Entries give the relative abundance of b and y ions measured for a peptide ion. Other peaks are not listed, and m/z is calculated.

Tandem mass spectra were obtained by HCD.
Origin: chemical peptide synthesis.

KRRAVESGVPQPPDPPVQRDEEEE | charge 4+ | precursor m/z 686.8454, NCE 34
148.060 209 y1
277.103 14 y2
442.757 42 b8^2
492.291 500 b9^2
540.817 111 b10^2
565.752 36 y9^2
571.313 13 b16^3
604.847 999 b11^2
614.278 399 y10^2
653.373 25 b12^2
759.413 663 b14^2
768.844 247 y13^2
806.316 20 y6
807.939 31 b15^2
823.426 79 b22^3
866.440 25 b23^3
934.375 31 y7
1033.443 25 y8
1130.496 114 y9
1227.549 169 y10

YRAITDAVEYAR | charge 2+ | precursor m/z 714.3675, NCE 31
175.119 358 y1
246.156 42 y2
320.172 184 b2
391.209 47 b3
396.206 28 b7^2
409.219 297 y3
445.740 31 b8^2
504.293 35 b4
510.261 42 b9^2
538.262 50 y4
605.341 24 b5
632.836 54 y11^2
637.330 49 y5
708.367 999 y6
720.367 845 b6
791.405 119 b7
823.394 131 y7
890.473 165 b8
924.442 331 y8
1019.516 461 b9
1037.526 141 y9
1108.563 474 y10
1182.579 85 b10
1253.616 145 b11

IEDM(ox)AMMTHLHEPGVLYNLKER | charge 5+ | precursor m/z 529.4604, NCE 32
175.119 371 y1
243.134 790 b2
273.174 69 y4^2
304.162 252 y2
330.195 110 y5^2
358.161 90 b3
396.896 409 y10^3
411.727 217 y6^2
432.257 335 y3
468.269 488 y7^2
517.803 132 y8^2
523.291 141 y13^3
545.341 301 y4
546.314 271 y9^2
568.978 135 y14^3
576.233 89 b5
594.840 999 y10^2
602.660 227 y15^3
646.340 453 y16^3
659.383 602 y5
690.020 310 y17^3
713.699 372 y18^3
727.891 242 y12^2
762.711 74 y19^3
784.433 131 y13^2
822.447 639 y6
903.487 91 y15^2
935.531 366 y7
1091.621 81 y9
1188.674 201 y10

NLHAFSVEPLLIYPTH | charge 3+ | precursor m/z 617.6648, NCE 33
156.077 448 y1
228.134 7 b2
257.124 123 y2
259.124 6 y4^2
315.666 6 y5^2
335.669 11 b6^2
354.177 999 y3
365.193 177 b3
372.208 12 y6^2
385.203 13 b7^2
428.750 2 y7^2
436.230 194 b4
449.725 60 b8^2
477.276 110 y8^2
498.251 115 b9^2
517.241 458 y4
554.793 20 b10^2
583.299 133 b5
611.335 8 b11^2
630.325 179 y5
670.331 137 b6
743.409 182 y6
769.399 92 b7
856.493 41 y7
898.442 318 b8
953.545 60 y8
995.495 10 b9
1082.588 3 y9
1108.579 72 b10
1221.663 16 b11

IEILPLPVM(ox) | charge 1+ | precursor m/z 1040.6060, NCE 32
166.053 146 y1
243.134 250 b2
265.122 63 y2
356.218 276 b3
362.174 999 y3
469.302 35 b4
475.258 42 y4
566.355 84 b5
572.311 200 y5
679.439 9 b6
685.395 26 y6
776.492 1 b7
798.479 1 y7
875.560 1 b8

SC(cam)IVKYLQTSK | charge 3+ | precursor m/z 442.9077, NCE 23
147.113 15 y1
232.129 2 y4^2
234.145 13 y2
248.070 326 b2
288.671 8 y5^2
294.662 4 b5^2
335.193 44 y3
361.154 62 b3
370.203 17 y6^2
376.194 10 b6^2
432.736 8 b7^2
434.250 179 y7^2
460.222 26 b4
463.251 92 y4
483.785 344 y8^2
496.765 6 b8^2
540.327 999 y9^2
547.289 2 b9^2
576.335 51 y5
588.317 8 b5
590.805 2 b10^2
620.342 143 y10^2
739.398 115 y6
751.381 38 b6
864.465 9 b7
867.493 72 y7
966.562 9 y8